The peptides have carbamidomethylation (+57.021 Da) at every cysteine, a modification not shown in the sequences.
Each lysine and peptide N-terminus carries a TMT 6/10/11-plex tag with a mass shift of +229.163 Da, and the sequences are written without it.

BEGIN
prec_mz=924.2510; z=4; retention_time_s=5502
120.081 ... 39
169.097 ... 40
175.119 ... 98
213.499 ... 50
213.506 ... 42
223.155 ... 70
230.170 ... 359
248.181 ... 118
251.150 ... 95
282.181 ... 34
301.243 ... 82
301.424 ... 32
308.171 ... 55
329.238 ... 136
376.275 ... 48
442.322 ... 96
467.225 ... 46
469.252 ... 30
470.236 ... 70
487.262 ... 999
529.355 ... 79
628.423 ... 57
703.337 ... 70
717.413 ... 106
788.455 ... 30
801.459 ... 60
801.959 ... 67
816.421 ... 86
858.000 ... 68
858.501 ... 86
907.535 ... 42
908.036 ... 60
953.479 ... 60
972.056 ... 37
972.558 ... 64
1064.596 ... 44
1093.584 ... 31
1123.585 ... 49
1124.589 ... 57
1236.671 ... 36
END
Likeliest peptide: VLSVCSSNKPAIVEAGGMQALGLHLTDPSQR
Confidence: 99%
Molecular formula: C153[13C]8H271N43[15N]2O49S2; Precursor error: +0.0 ppm; Cleavages seen: 18 of 30; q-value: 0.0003; Measured neutral mass: 3692.975 Da
Assigned peaks: y4 = 487.262, cleaved tag = 230.170, b1 = 329.238, b9++ = 717.413, y1 = 175.119, b2 = 442.322, int. LH = 251.150, b12++ isotope = 858.501, y7 = 816.421, a1 = 301.243, b3 = 529.355, y6 = 703.337, y4-NH3 = 470.236, int. LH-CO = 223.155, b12++ = 858.000, b11++ isotope = 801.959, b14++ isotope = 972.558, b13++ isotope = 908.036, b11++ = 801.459, y8 = 953.479, y10 isotope = 1124.589, b4 = 628.423, int. GLH = 308.171, y10 = 1123.585, int. HLTD = 467.225, b17++ = 1064.596, b13++ = 907.535, int. PA = 169.097, b14++ = 972.056, y11 = 1236.671, int. PAI = 282.181, y4-H2O = 469.252, b5 = 788.455

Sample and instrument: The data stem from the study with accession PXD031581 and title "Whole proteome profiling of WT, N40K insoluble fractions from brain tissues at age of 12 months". Species of origin: Mus musculus. The sample: run type: fraction series; material: hippocampus; time: 12 months of age; extract: RIPA-insoluble fraction (8 M urea, 2% SDS); tmt mix: wild type and N40K transgenic; fraction: 29. Cleavage enzyme: trypsin. Run on Q Exactive HF, fragmented with HCD.